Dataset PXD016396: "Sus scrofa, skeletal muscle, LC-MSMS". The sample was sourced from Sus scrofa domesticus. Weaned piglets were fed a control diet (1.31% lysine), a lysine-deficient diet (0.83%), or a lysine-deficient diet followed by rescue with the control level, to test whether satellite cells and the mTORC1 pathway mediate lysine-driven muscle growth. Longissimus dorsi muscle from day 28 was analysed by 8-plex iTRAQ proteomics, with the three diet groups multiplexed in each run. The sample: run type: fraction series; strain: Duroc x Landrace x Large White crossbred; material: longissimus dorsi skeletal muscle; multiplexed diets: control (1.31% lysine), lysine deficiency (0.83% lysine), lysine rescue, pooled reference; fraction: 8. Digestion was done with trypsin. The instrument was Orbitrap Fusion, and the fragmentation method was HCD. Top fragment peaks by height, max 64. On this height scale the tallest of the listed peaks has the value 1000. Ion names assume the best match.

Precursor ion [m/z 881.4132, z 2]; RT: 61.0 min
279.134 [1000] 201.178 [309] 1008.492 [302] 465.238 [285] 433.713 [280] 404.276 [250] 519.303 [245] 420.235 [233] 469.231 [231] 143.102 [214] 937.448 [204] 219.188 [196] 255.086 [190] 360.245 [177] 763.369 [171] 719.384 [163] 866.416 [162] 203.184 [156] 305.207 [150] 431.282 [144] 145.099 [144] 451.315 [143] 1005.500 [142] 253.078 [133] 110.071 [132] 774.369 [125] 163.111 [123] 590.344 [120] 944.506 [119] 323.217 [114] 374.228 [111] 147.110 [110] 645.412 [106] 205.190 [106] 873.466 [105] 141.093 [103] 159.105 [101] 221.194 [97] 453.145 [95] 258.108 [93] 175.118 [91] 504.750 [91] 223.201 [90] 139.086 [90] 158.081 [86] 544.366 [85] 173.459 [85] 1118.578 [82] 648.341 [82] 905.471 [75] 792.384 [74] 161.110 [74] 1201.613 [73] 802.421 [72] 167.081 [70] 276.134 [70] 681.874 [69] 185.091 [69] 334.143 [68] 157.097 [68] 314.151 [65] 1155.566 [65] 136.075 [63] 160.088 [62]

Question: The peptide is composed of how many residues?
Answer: Residue count: 14.

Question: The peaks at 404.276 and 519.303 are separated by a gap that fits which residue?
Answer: The gap equals 115.027 and corresponds to aspartate (D), which has a residue mass of 115.027.

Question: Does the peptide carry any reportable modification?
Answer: Yes, as follows: an iTRAQ 8-plex tag on the N-terminus and oxidation on M5.

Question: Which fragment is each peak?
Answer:
| m/z | ion |
|---|---|
| 279.13 | y2 +PY |
| 404.28 | b1 +[iTRAQ8plex]-V |
| 519.30 | b2 +D |
| 590.34 | b3 +A |
| 719.38 | b4 +E |
| 866.42 | b5 +M[Oxidation] |
| 937.45 | b6 +A |
| 1008.49 | b7 +A |
| 1155.57 | b8 +F |
| 802.42 | b5-CH4SO |
| 258.11 | int(GEA) |
| 276.13 | int(AFG) |
| 136.08 | immonium Y |

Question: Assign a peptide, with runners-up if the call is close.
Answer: [iTRAQ8plex]-VDAEM[Oxidation]AAFGEAAPY
Conf.: confident, 99%
Close rivals: n/a

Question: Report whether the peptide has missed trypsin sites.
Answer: Missed sites: 0.

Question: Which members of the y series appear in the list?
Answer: y2.

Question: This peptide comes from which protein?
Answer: Myosin-7 (MYH7, P79293), residues 2 to 15 (other genes whose proteins hold it: 16).